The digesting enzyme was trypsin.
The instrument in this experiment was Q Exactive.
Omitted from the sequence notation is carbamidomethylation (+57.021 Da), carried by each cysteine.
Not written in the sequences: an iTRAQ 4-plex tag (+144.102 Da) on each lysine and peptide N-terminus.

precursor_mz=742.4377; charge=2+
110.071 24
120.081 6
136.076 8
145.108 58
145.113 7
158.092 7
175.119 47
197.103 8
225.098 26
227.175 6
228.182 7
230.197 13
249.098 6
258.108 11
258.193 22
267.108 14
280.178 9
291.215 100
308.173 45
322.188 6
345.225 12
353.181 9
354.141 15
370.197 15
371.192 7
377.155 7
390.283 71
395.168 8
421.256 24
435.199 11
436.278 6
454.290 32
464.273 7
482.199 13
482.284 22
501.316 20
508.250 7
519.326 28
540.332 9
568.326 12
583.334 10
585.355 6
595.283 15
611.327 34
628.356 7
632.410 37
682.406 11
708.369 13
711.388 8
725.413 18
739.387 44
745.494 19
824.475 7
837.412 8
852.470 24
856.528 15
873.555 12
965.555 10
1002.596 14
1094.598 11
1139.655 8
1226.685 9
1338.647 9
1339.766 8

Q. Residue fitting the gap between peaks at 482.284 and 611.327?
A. Measured gap 129.043 versus residue mass 129.043: a match to glutamate (E).

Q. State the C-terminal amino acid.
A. K, that is, lysine.

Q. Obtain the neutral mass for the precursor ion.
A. The value is 1482.861 Da, the product of (m/z − 1.00728) and 2.

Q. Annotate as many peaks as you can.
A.
291.215	y1
390.283	y2
519.326	y3
632.410	y4
745.494	y5
873.555	y6
1002.596	y7
1139.655	y8
1226.685	y9
258.193	b1
345.225	b2
482.284	b3
611.327	b4
739.387	b5
370.197	b5^2+
852.470	b6
965.555	b7
1094.598	b8
501.316	y3-H2O
856.528	y6-NH3
464.273	b3-H2O
230.197	a1
454.290	a3
583.334	a4
711.388	a5
824.475	a6
197.103	internal-SH-CO
225.098	internal-SH
227.175	internal-LL
249.098	internal-HE-H2O
258.108	internal-EQ
267.108	internal-HE
353.181	internal-EQL-H2O
354.141	internal-SHE
371.192	internal-EQL
377.155	internal-HEQ-H2O
395.168	internal-HEQ
482.199	internal-SHEQ
508.250	internal-HEQL
110.071	immonium H
145.108	whole tag

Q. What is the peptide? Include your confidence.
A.
1. LSHEQLLEVK (confidence 99%)

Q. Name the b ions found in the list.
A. b1, b2, b3, b4, b5, b6, b7 and b8.